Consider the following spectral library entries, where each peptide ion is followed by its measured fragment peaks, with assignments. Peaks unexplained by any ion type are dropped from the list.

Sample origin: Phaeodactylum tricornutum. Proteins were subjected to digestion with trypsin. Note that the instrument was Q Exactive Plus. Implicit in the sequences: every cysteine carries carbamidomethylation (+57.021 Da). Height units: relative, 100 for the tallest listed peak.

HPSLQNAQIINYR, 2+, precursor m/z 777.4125
167.08/3 "internal-PS-H2O",
173.13/1 "internal-SL-CO",
175.12/8 "y1",
185.09/6 "internal-PS",
200.14/2 "internal-IN-CO",
201.12/1 "internal-SL",
228.13/2 "internal-IN",
235.12/100 "b2",
242.15/2 "internal-LQ",
280.16/4 "internal-PSL-H2O",
298.17/2 "internal-PSL",
304.14/6 "b3-H2O",
321.15/2 "y2-NH3",
322.15/2 "b3",
338.18/3 "y2",
417.22/1 "b4-H2O",
426.23/4 "internal-PSLQ",
452.22/7 "y3",
495.26/1 "b9²⁺",
565.31/7 "y4",
678.39/6 "y5",
700.37/3 "y12-NH3²⁺",
708.88/17 "y12²⁺",
768.40/80 "prec-H2O²⁺",
806.45/10 "y6",
858.42/2 "b8-H2O",
876.43/2 "b8",
877.48/10 "y7",
971.49/2 "b9-H2O",
974.50/2 "y8-NH3",
989.51/1 "b9",
991.53/16 "y8",
1102.57/4 "y9-NH3",
1119.59/14 "y9",
1232.67/18 "y10",
1301.69/26 "y11-H2O",
1319.70/42 "y11",
1399.73/2 "y12-NH3",
1416.75/20 "y12"
Assignment confidence: firm

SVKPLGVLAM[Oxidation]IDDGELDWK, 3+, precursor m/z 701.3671
147.11/23 "y1",
157.13/6 "internal-LA-CO",
159.09/26 "immonium W",
159.11/34 "a2",
183.15/15 "internal-PL-CO",
185.13/7 "internal-LA",
187.07/8 "internal-GE",
187.11/9 "b2",
201.12/5 "internal-ID-CO",
211.14/11 "internal-PL",
219.08/22 "internal-AM[Oxidation]",
229.12/7 "internal-ID",
233.13/21 "internal-M[Oxidation]I-CO",
261.13/8 "internal-M[Oxidation]I",
268.16/20 "internal-PLG",
288.08/5 "internal-DDG",
300.15/4 "internal-GEL",
302.10/8 "internal-DGE",
316.16/12 "y2-NH3",
332.16/14 "internal-LAM[Oxidation]",
333.19/100 "y2",
339.24/23 "internal-KPL",
341.22/8 "b7²⁺",
367.23/32 "internal-PLGV",
376.15/6 "internal-M[Oxidation]ID",
396.26/8 "internal-KPLG",
397.76/20 "b8²⁺",
415.18/11 "internal-DGEL",
417.12/14 "internal-DDGE",
433.28/9 "b9²⁺",
448.22/33 "y3",
480.32/17 "internal-PLGVL",
525.34/5 "b5",
551.35/12 "internal-PLGVLA",
561.30/24 "y4",
582.36/18 "b6",
663.42/7 "b7-H2O",
681.43/89 "b7",
690.34/5 "y5",
747.36/38 "y6",
776.50/3 "b8-H2O",
794.51/33 "b8",
862.39/35 "y7",
865.55/27 "b9",
948.58/7 "b10-CH4SO",
959.40/7 "y8-H2O",
960.41/8 "y8-H2O M+1",
977.41/79 "y8",
1012.58/14 "b10",
1072.49/4 "y9-H2O",
1090.50/46 "y9",
1173.54/12 "y10-CH4SO",
1237.53/8 "y10",
1244.58/10 "y11-CH4SO",
1308.57/5 "y11",
1357.65/3 "y12-CH4SO"
Assignment confidence: firm

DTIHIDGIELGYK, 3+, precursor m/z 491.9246
102.06/37 "immonium E",
110.07/100 "immonium H",
129.10/73 "y1-H2O",
130.09/47 "y1-NH3",
136.08/96 "immonium Y",
143.12/35 "internal-GI-CO",
147.11/84 "y1",
171.11/5 "internal-GI",
187.14/6 "internal-TI-CO",
189.09/52 "a2",
197.13/36 "internal-TI-H2O",
215.14/51 "internal-TI",
217.08/15 "b2",
223.15/26 "internal-IH-CO",
225.12/27 "internal-IE-H2O",
243.13/39 "internal-IE",
251.15/50 "internal-IH",
286.14/6 "internal-IDG",
292.16/5 "y2-H2O",
300.15/14 "internal-GIE",
310.18/38 "y2",
352.20/7 "internal-TIH",
364.23/12 "internal-IHI",
366.18/11 "internal-HID",
367.20/96 "y3",
423.19/11 "internal-HIDG",
439.23/12 "a4",
449.21/12 "b4-H2O",
467.22/48 "b4",
480.28/63 "y4",
552.31/7 "a5",
562.30/5 "b5-H2O",
572.80/18 "y10²⁺",
580.31/21 "b5",
591.31/31 "y5-H2O",
609.32/50 "y5",
677.32/3 "b6-H2O",
695.33/12 "b6",
724.36/9 "a7",
734.35/12 "b7-H2O",
752.35/51 "b7",
779.43/13 "y7",
837.44/10 "a8",
847.44/3 "b8-H2O",
865.43/11 "b8",
894.46/17 "y8",
1007.54/15 "y9"
Assignment confidence: firm